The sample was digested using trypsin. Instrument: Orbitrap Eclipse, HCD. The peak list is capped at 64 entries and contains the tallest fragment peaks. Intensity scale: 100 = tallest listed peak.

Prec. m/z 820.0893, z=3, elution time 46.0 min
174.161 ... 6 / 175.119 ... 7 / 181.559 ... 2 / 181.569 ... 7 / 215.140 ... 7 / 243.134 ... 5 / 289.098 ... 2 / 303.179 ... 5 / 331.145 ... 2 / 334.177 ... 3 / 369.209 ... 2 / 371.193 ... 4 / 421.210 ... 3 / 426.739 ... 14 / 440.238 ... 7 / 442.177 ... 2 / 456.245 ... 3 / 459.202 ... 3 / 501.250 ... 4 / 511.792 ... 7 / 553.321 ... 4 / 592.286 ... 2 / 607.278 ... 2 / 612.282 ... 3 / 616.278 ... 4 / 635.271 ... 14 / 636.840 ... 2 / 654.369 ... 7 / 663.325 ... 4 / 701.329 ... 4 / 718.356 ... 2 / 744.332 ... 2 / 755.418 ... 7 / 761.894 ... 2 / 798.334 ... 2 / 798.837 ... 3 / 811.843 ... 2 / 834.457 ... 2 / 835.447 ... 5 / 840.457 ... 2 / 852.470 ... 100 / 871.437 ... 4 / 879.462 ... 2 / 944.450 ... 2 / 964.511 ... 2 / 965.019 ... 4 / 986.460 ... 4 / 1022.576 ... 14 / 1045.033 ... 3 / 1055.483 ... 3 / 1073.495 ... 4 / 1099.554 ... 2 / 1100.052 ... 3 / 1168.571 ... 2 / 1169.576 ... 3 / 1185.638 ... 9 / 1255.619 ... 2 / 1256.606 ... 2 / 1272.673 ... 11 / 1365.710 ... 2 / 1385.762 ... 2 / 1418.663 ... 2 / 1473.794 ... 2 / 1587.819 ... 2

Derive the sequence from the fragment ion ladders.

Precursor: m/z 820.0893; charge: 3+; neutral mass: 2457.246 Da.

y ladder from the C-terminus, baseline water + proton = 19.018:
y1 175.119: +156.101 = R
y2 303.179: +128.060 = Q
y3 440.238: +137.059 = H
y4 553.321: +113.083 = L/I
y5 654.369: +101.048 = T
y6 755.418: +101.049 = T
y7 852.470: +97.052 = P
y 1022.576: +170.106 = tentatively A + V, or G + L/I, order unknown
y 1185.638: +163.062 = Y
y 1272.673: +87.035 = S
y 1385.762: +113.089 = L/I
y 1587.819: +202.057 = tentatively D + S, order unknown
Whole peptide (MH+) minus the last y ion: 870.43 = residues left unassigned

b ladder, starting at 1.007 for a proton, read from the N-terminus:
b2 243.134: +242.127 = tentatively E + L/I, or K + N, order unknown
b3 371.193: +128.059 = Q
b 701.329: +330.136 = residues left unassigned
b 871.437: +170.108 = tentatively A + V, or G + L/I, order unknown
b 986.460: +115.023 = D
b 1073.495: +87.035 = S

Together the steps give {242.127}Q{330.136}{170.108}DSLSY{170.106}PTTLHQR, with each open stretch written as its mass. Read L as L or I.

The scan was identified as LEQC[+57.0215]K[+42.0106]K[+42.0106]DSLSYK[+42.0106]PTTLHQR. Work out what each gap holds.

LE weighs 242.127, for the gap of 242.127.
C[+57.0215]K[+42.0106] weighs 330.136, for the gap of 330.136.
K[+42.0106] weighs 170.106, for the gap of 170.108.
K[+42.0106] weighs 170.106, for the gap of 170.106.
Peptide mass: 2457.232 Da (calculated).

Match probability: 90%
What each peak is: 175.119 is y1; 215.140 is a2; 243.134 is b2; 289.098 is internal QC[+57.0215]; 303.179 is y2; 331.145 is internal C[+57.0215]K[+42.0106]; 334.177 is internal YK[+42.0106]; 369.209 is y6-H2O^2+; 371.193 is b3; 421.210 is internal SYK[+42.0106]; 426.739 is y7^2+; 440.238 is y3; 456.245 is internal K[+42.0106]K[+42.0106]D; 459.202 is internal QC[+57.0215]K[+42.0106]; 501.250 is internal C[+57.0215]K[+42.0106]K[+42.0106]; 511.792 is y8^2+; 553.321 is y4; 616.278 is internal C[+57.0215]K[+42.0106]K[+42.0106]D; 636.840 is y10^2+; 654.369 is y5; 701.329 is b5; 755.418 is y6; 834.457 is y7-H2O; 835.447 is y7-NH3; 852.470 is y7; 871.437 is b6; 879.462 is y14^2+; 964.511 is y15^2+; 965.019 is y15^2+ 13C; 986.460 is b7; 1022.576 is y8; 1055.483 is b8-H2O; 1073.495 is b8; 1099.554 is y17-H2O^2+; 1100.052 is y17-NH3^2+; 1168.571 is b9-H2O; 1169.576 is b9-H2O 13C; 1185.638 is y9; 1272.673 is y10; 1385.762 is y11; 1418.663 is b11-H2O; 1587.819 is y13